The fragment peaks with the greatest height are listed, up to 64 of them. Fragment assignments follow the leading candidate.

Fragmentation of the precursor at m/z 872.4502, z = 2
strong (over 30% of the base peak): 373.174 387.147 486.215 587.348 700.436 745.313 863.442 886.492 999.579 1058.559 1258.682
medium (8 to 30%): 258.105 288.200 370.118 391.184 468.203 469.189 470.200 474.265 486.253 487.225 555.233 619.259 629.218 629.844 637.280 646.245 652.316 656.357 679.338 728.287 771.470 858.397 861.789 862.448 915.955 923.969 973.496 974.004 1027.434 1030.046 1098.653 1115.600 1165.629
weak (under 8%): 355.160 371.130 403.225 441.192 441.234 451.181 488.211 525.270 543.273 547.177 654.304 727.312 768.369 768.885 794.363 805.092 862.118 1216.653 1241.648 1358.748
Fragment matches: 258.105: b2, 288.200: y2, 370.118: b3-NH3, 387.147: b3, 403.225: y3, 468.203: b4-H2O, 469.189: b4-NH3, 474.265: y4, 486.215: b4, 488.211: internal EVC(cam)V, 587.348: y5, 629.218: b5-NH3, 629.844: y11 2+, 646.245: b5, 700.436: y6, 727.312: b6-H2O, 728.287: b6-NH3, 745.313: b6, 771.470: y7, 858.397: b7, 863.442: p-H2O 2+, 886.492: y8, 999.579: y9, 1027.434: b9-NH3, 1098.653: y10, 1241.648: y11-NH3, 1258.682: y11
Leading candidate: QEEVC(cam)VIDALLADIR
Match probability: 99%
Modifications: carbamidomethylation on C5
Monoisotopic mass: 1742.8873 Da
Error: -0.8 ppm
Explained intensity: 62%
From protein: Inverted formin-2 (INF2, Q27J81)
Residues: 967-981
Observed mass: 1742.886 Da

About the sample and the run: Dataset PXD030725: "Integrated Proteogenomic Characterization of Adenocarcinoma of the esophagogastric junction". Taxon: Homo sapiens. The sample: material: esophagogastric junction tissue. Peptides were produced with trypsin as the protease. Acquisition was done on autoflex.